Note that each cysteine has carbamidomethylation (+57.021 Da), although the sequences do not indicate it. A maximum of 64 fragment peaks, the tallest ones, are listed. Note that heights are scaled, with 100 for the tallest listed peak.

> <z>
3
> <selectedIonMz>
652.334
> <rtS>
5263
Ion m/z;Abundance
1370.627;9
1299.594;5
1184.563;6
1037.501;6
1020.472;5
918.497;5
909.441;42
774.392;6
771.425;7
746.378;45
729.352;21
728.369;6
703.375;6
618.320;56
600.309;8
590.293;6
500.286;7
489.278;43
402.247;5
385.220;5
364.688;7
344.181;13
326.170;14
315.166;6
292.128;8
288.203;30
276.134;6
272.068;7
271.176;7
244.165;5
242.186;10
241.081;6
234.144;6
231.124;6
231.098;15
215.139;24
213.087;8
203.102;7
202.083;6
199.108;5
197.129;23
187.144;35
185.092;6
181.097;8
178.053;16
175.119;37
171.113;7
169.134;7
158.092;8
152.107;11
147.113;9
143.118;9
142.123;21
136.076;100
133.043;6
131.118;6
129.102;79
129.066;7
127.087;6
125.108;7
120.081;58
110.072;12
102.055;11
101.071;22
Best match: LTELKADFQYQESNLR 0.99
Mods: none; Monoisotopic mass: 1953.9796 Da; Backbone bonds with an ion: 13 of 15; Neutral mass: 1953.980 Da
Peak identities: [(101.071, "immonium Q"), (102.055, "immonium E"), (120.081, "immonium F"), (136.076, "immonium Y"), (158.092, "y1-NH3"), (175.119, "y1"), (187.144, "a2"), (197.129, "b2-H2O"), (202.083, "int(SN)"), (203.102, "int(TE-CO)"), (213.087, "int(TE-H2O)"), (215.139, "b2"), (231.098, "int(TE)"), (242.186, "int(LK)"), (271.176, "y2-NH3"), (276.134, "int(FQ)"), (288.203, "y2"), (292.128, "int(QY)"), (315.166, "int(KAD)"), (326.170, "b3-H2O"), (344.181, "b3"), (364.688, "y6-H2O^2"), (385.220, "y3-NH3"), (402.247, "y3"), (489.278, "y4"), (600.309, "y5-H2O"), (618.320, "y5"), (728.369, "y6-H2O"), (729.352, "y6-NH3"), (746.378, "y6"), (771.425, "b7"), (909.441, "y7"), (918.497, "b8"), (1020.472, "y8-NH3"), (1037.501, "y8"), (1184.563, "y9"), (1299.594, "y10"), (1370.627, "y11")]

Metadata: Organism: Homo sapiens. Sample conditions: material: peripheral blood mononuclear cells; treatment: inflammatory stimulation; extract: nuclear proteins; method: Q Exactive LC-MS/MS. The digesting enzyme was trypsin. Fragmented using HCD.